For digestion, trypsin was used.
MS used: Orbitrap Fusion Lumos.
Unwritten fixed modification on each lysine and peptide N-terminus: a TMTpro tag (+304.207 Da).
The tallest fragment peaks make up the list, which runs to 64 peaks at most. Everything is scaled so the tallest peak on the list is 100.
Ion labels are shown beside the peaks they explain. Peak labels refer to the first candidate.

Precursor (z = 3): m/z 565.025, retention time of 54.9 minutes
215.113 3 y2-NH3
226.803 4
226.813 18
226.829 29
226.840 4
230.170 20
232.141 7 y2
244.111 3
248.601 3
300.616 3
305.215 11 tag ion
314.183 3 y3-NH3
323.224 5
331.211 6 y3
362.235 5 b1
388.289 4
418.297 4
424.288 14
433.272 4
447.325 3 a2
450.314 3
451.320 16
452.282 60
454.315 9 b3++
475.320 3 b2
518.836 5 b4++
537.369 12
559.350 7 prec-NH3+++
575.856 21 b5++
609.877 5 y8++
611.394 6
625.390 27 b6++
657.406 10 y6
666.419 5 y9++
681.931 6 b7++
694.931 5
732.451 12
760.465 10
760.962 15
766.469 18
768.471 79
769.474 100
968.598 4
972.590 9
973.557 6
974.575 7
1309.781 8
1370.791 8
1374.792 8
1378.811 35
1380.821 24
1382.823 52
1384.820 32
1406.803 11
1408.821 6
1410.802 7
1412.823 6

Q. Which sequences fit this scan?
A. GLKENVIVGR
How sure: 99%